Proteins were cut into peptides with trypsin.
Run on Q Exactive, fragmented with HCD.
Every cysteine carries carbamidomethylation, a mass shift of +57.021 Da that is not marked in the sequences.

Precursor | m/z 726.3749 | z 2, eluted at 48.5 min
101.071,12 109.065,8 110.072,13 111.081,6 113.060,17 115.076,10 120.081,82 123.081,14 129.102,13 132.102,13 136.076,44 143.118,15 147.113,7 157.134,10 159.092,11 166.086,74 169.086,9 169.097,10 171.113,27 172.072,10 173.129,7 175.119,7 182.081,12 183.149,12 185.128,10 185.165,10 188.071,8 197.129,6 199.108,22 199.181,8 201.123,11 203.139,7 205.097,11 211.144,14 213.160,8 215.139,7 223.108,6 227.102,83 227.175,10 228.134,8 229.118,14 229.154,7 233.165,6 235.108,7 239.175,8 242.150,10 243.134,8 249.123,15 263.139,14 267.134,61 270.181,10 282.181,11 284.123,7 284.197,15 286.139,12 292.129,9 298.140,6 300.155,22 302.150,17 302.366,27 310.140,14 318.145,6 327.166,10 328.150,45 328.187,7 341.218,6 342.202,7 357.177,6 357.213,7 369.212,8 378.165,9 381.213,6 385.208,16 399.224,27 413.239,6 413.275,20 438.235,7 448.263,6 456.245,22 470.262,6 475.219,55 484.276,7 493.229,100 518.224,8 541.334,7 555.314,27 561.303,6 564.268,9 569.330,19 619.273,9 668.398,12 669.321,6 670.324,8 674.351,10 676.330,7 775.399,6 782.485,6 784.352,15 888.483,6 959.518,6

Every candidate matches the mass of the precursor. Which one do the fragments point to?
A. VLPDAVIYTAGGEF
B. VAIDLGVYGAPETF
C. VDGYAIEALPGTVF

Option B.

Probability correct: 0.98
Peak labels: 120.08 -> imm. F, 136.08 -> imm. Y, 143.12 -> a(2), 166.09 -> y(1), 171.11 -> b(2), 249.12 -> y(2)-H2O, 267.13 -> y(2), 270.18 -> internal LGV, 284.20 -> b(3), 286.14 -> internal DLG, 292.13 -> internal YGA, 298.14 -> internal APE, 300.16 -> internal AID, 310.14 -> internal PET-H2O, 328.15 -> internal PET, 342.20 -> internal IDL, 378.17 -> y(3)-H2O, 381.21 -> b(4)-H2O, 385.21 -> internal DLGV, 399.22 -> b(4), 413.24 -> internal AIDL, 475.22 -> y(4)-H2O, 493.23 -> y(4), 541.33 -> a(6), 564.27 -> y(5), 569.33 -> b(6), 668.40 -> b(7), 784.35 -> y(7), 888.48 -> b(9), 959.52 -> b(10)